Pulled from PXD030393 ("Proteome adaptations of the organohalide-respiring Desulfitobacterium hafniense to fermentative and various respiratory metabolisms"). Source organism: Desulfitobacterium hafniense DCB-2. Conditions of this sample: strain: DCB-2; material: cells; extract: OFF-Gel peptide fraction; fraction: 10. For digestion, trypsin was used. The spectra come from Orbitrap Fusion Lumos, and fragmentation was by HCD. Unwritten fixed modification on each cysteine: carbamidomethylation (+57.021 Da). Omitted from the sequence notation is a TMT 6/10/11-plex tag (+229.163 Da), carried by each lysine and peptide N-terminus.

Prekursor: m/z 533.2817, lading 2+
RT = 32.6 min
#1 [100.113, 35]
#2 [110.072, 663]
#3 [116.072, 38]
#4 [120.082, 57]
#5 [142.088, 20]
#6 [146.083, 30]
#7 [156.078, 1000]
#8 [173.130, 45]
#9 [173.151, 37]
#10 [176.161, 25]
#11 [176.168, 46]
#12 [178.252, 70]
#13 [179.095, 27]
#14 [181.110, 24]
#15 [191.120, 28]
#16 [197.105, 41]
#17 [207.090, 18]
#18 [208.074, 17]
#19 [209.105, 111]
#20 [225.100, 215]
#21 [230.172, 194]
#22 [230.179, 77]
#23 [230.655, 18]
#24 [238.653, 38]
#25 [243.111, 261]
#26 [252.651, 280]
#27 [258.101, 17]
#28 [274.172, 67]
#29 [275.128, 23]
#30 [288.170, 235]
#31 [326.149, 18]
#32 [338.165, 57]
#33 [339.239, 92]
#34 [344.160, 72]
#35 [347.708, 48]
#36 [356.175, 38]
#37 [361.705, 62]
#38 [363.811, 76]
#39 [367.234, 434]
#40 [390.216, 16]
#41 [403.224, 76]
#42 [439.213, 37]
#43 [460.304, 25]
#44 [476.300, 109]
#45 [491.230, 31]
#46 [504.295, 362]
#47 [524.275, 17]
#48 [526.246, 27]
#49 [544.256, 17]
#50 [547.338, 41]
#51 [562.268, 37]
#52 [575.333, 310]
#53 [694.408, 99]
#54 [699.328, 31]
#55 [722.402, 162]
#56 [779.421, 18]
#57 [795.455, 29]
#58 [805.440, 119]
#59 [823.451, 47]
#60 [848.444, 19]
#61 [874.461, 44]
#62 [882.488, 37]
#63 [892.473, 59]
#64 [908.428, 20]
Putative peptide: HHAFTSH
Confidence in the match: 99%
Formula: C45[13C]4H69N14[15N]O12
Monoisotopic mass: 1064.5355 Da
Explained intensity: 74%
Cleavages seen: 6 of 6
Organism: Desulfitobacterium hafniense
Termini: one end was not made by the enzyme
Fragment ions: 156.078: y1 | 110.072: immonium H | 367.234: b1 | 504.295: b2 | 575.333: b3 | 243.111: y2 | 225.100: y2-18 | 230.172: intact tag | 722.402: b4 | 805.440: b5-18 | 209.105: int. HA | 476.300: a2 | 694.408: a4 | 339.239: a1 | 403.224: b5-18^2+ | 344.160: y3 | 361.705: b4^2+ | 892.473: b6-18 | 120.082: immonium F | 823.451: b5 | 547.338: a3 | 356.175: int. HAF | 562.268: y5 | 491.230: y4 | 699.328: y6 | 795.455: a5 | 181.110: int. HA-28 | 326.149: y3-18 | 544.256: y5-18 | 524.275: precursor-18^2+